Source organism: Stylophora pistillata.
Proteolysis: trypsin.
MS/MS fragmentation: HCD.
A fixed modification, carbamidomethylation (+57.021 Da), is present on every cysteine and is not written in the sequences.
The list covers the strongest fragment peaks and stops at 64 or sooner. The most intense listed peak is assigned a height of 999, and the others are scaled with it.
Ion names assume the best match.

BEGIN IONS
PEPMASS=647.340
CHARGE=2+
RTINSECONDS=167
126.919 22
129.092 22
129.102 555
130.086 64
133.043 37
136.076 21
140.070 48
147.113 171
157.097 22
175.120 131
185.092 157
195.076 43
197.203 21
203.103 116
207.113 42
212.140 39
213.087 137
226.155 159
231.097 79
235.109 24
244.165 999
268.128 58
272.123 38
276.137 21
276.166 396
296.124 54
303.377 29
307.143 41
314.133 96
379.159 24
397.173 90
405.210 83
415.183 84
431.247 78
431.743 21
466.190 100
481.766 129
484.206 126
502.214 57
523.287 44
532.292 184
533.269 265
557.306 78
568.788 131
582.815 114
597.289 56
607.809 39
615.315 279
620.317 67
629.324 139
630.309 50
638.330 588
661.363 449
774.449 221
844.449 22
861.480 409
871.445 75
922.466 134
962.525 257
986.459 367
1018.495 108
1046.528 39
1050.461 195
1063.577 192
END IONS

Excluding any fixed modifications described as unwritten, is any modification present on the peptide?
The answer is no.

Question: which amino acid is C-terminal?
Arginine (R)

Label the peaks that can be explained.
{"175.120": "y1", "203.103": "a2", "213.087": "b2-18", "231.097": "b2", "276.166": "y2", "314.133": "b3-18", "405.210": "y3", "415.183": "b4-18", "431.247": "y7^2", "481.766": "y8^2", "502.214": "b5-18", "523.287": "y9-18^2", "532.292": "y9^2", "533.269": "y4", "582.815": "y10^2", "638.330": "p-18^2", "661.363": "y5", "774.449": "y6", "844.449": "y7-17", "861.480": "y7", "871.445": "b8-18", "962.525": "y8", "1018.495": "b9", "1063.577": "y9"}

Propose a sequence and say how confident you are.
ETTTSIKQETR
Probability: 90%
Runners-up: n/a

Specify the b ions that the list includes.
b2 and b9.

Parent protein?
non-specific serine/threonine protein kinase (TTN, A0A2B4RST8), residues 2033 to 2043.